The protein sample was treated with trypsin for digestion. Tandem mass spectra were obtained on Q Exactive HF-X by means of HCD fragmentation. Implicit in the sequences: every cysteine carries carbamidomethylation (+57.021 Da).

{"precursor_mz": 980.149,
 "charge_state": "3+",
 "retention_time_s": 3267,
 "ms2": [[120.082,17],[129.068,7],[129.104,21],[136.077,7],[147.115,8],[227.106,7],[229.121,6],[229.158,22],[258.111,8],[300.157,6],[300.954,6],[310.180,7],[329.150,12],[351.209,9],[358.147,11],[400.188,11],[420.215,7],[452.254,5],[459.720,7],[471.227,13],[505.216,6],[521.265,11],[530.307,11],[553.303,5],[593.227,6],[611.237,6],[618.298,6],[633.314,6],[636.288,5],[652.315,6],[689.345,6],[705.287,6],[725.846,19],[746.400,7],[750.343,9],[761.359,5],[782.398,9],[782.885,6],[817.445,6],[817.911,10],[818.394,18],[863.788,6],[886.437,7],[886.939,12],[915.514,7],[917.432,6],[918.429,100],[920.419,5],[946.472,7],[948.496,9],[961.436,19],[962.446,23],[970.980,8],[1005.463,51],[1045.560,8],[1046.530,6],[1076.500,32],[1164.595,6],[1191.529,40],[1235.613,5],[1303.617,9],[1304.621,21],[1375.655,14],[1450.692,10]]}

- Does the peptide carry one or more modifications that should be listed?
  Yes, the peptide has oxidation on M8.

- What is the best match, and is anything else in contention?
  #1 GAEAAASM[+15.9949]IKPEMFIALDASPANDTTGDK [95%]

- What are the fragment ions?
  120.082	imm(F)
129.068	b2+
129.104	y1-H2O+
147.115	y1+
227.106	int PE
229.121	int LD
258.111	b3+
300.157	int ALD
329.150	b4+
358.147	int PEM
400.188	b5+
420.215	y4+
459.720	y9++
471.227	b6+
505.216	int PEMF
521.265	y5+
636.288	y6+
652.315	b13++
689.345	int PEMFIA
725.846	b14++
750.343	y7+
782.398	b15++
817.911	b16++
918.429	y9+
946.472	b10+
1005.463	y10+
1076.500	y11+
1191.529	y12+
1303.617	b13+
1304.621	y13+
1375.655	y14+
1450.692	b14+

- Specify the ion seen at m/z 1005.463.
  m/z 1005.463 corresponds to y10+, i.e. the last 10 residues (SPANDTTGDK), charge 1+.

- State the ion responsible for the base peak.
  It is y9+ at m/z 918.429: the last 9 residues (PANDTTGDK), charge 1+.

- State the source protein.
  Peptidase M28 (CNY62_08980, A0A1D2K8P4, Brochothrix thermosphacta), residues 218 to 246 (shared; other genes: 1).